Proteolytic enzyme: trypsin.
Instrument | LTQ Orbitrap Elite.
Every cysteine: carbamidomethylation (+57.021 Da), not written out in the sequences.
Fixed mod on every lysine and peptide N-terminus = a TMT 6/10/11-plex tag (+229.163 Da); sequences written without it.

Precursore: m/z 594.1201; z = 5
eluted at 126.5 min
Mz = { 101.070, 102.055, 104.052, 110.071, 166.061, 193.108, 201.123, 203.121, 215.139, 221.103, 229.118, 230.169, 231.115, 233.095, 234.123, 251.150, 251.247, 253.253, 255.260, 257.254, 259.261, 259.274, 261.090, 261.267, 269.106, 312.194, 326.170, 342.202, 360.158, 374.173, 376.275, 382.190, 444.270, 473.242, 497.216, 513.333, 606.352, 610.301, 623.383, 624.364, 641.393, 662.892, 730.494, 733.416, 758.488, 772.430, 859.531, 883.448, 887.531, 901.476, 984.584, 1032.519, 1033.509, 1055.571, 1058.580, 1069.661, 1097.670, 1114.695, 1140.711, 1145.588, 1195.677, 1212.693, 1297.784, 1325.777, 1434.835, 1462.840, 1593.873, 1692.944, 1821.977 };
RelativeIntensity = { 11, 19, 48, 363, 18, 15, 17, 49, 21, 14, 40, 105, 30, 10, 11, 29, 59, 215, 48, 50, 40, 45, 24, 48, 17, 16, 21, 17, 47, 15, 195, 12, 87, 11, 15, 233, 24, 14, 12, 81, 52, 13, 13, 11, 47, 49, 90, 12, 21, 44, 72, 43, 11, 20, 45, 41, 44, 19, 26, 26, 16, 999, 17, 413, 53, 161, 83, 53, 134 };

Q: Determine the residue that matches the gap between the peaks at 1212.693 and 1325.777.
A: Peak-to-peak difference 113.084; matches leucine or isoleucine (L/I), residue mass 113.084.

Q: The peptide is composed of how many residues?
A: A total of 19 residues.

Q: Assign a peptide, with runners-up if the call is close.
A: KGNEPIDLHMVEIMEMQHK - near certain, 99%

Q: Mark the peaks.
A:
376.275 → y1 +K
513.333 → y2 +H
641.393 → y3 +Q
772.430 → y4 +M
901.476 → y5 +E
1032.519 → y6 +M
1145.588 → y7 +I
758.488 → b3 +KGN
887.531 → b4 +E
444.270 → b4^2
984.584 → b5 +P
1097.670 → b6 +I
1212.693 → b7 +D
1325.777 → b8 +L
1462.840 → b9 +H
1593.873 → b10 +M
1692.944 → b11 +V
1821.977 → b12 +E
623.383 → y3-18
624.364 → y3-17
1195.677 → b7-17
730.494 → a3
859.531 → a4
1297.784 → a8
1434.835 → a9
201.123 → int ID-28
203.121 → int MV-28
229.118 → int ID
231.115 → int MV
233.095 → int ME-28
251.150 → int LH
261.090 → int ME
269.106 → int HM
326.170 → int PID
342.202 → int IDL
360.158 → int MVE
374.173 → int EIM
382.190 → int LHM
473.242 → int MVEI
497.216 → int DLHM
101.070 → imm(Q)
102.055 → imm(E)
104.052 → imm(M)
110.071 → imm(H)
230.169 → intact tag

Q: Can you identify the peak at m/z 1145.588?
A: The signal at m/z 1145.588 corresponds to y7, namely the last 7 residues (IMEMQHK), charge 1+.

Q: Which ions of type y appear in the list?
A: y1, y2, y3, y4, y5, y6 and y7.